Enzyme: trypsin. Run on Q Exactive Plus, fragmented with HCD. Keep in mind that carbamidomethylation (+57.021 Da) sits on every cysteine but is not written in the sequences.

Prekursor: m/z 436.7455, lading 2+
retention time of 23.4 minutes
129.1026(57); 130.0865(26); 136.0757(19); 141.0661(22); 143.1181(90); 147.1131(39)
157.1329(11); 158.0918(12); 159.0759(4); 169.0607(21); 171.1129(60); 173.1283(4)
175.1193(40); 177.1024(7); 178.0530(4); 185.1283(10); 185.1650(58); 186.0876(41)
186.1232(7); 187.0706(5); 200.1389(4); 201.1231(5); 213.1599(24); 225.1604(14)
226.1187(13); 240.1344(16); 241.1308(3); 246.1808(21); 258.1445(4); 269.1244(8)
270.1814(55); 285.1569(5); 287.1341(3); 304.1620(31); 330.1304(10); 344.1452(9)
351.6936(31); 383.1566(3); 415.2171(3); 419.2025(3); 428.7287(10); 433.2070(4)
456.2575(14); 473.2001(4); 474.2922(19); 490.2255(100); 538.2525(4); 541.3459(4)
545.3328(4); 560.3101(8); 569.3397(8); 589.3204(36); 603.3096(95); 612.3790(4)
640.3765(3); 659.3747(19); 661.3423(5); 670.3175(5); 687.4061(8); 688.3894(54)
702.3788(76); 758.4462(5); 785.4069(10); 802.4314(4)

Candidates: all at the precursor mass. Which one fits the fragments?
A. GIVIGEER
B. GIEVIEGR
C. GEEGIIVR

A = GIVIGEER.

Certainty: 99%
Assigned peaks: 143.1181 (a2), 158.0918 (y1-NH3), 159.0759 (internal-GE-CO), 169.0607 (internal-GE-H2O), 171.1129 (b2), 175.1193 (y1), 185.1650 (internal-IV-CO), 187.0706 (internal-GE), 213.1599 (internal-IV), 270.1814 (b3), 287.1341 (y2-NH3), 304.1620 (y2), 351.6936 (y6^2), 433.2070 (y3), 473.2001 (y4-NH3), 490.2255 (y4), 603.3096 (y5), 702.3788 (y6)
Likely co-fragmented peptide: ANVDDIVK/2 at m/z 437.24, with 147.1131 (y1), 186.0876 (b2), 246.1808 (y2), 285.1569 (b3), 474.2922 (y4), 589.3204 (y5), 688.3894 (y6), 802.4314 (y7)